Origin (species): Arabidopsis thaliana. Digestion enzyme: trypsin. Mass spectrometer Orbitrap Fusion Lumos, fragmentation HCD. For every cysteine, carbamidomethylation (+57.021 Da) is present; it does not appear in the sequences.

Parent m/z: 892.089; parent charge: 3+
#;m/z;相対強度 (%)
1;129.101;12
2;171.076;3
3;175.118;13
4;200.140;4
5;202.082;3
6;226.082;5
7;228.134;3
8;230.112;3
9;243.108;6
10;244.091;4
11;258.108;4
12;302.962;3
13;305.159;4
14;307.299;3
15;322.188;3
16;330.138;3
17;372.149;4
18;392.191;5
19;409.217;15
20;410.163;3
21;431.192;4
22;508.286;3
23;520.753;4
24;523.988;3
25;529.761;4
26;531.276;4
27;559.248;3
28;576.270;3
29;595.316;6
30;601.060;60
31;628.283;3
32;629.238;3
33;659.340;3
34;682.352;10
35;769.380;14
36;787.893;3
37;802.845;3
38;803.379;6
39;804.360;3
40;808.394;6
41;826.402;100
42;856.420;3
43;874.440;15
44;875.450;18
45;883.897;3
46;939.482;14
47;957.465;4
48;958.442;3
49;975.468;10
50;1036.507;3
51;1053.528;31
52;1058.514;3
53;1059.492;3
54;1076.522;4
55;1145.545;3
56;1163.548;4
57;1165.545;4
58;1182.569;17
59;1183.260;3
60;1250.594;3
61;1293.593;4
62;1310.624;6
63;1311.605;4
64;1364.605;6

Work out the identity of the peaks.
y1 (175.118), y2 (322.188), y3 (409.217), y4 (508.286), y5 (595.316), y6 (682.352), y7 (769.380), y8 (826.402), y9 (939.482), y10 (1053.528), y11 (1182.569), y12 (1310.624), b5 (531.276), b6 (659.340), b8 (803.379), b10 (975.468), b11 (1076.522), b12 (1163.548), b13 (1250.594), b14 (1364.605), y2-NH3 (305.159), y3-NH3 (392.191), y8-H2O (808.394), y10-NH3 (1036.507), y11-NH3 (1165.545), y12-NH3 (1293.593), b9-H2O (856.420), b10-H2O (957.465), b10-NH3 (958.442), b11-H2O (1058.514), b11-NH3 (1059.492), b11-H2O 2+ (529.761), b12-H2O (1145.545), b16-NH3 2+ (802.845), int NI-CO (200.140), int SN (202.082), int NI (228.134), int QE-CO (230.112), int NQ (243.108), int DQ (244.091), int QE (258.108), int SNQ (330.138), int NQE (372.149)

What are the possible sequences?
KVTSDQGSATTSSNQENIGSSSVSFR, probability 0.99